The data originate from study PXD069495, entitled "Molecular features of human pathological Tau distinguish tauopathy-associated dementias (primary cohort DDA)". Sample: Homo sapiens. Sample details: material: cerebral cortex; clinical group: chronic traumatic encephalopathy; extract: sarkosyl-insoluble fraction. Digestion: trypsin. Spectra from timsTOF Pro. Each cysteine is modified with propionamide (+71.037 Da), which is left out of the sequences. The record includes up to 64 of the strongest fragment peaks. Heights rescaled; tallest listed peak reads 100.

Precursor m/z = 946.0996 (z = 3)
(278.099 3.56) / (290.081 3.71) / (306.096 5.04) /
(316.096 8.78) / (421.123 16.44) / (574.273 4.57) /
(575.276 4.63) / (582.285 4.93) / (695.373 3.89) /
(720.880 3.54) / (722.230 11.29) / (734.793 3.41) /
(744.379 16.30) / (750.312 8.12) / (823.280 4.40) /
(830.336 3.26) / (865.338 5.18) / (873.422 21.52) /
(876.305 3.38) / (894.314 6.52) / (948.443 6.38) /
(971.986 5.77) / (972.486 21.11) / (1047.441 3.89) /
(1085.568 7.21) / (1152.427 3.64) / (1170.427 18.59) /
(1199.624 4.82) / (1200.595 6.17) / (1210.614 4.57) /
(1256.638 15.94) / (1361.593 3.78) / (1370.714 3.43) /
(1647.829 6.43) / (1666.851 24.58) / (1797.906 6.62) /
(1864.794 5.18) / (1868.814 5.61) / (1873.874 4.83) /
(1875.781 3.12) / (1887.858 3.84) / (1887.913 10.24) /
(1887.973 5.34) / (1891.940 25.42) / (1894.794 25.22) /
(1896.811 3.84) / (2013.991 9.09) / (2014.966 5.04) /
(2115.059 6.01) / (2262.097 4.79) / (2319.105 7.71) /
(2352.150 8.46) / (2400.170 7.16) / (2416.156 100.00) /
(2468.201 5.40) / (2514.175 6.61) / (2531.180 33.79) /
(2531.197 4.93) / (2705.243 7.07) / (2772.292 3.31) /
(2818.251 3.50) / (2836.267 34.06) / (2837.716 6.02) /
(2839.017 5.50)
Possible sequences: {"MCDPGM[Oxidation]TAFEPEALGNLVEGLDFHR": "98%"}
Modifications: oxidation on M6 | Bonds covered: 17 of 24 | Source protein: Calcium/calmodulin-dependent protein kinase type II subunit alpha (CAMK2A, Q9UQM7) | Residues: 372-396 | Taxon: Homo sapiens | Observed mass: 2835.277 Da | Order taken from the database: F9-E10, P11-E12, A13-L14, G20-L21, D22-R25
Annotation:
278.099	a2
290.081	int(CD)
306.096	b2
421.123	b3
574.273	y4
582.285	int(PEALGN)
720.880	y13^2
722.230	b6
744.379	y6
823.280	b7
873.422	y7
876.305	b8-H2O
894.314	b8
971.986	y17^2
972.486	y8
1085.568	y9
1152.427	b10-H2O
1170.427	b10
1199.624	y10
1256.638	y11
1666.851	y15
1864.794	b17
2013.991	y18
2115.059	y19
2262.097	y20
2319.105	y21
2352.150	y22-CH4SO
2416.156	y22
2514.175	y23-NH3
2531.180	y23
2705.243	y24
2836.267	parent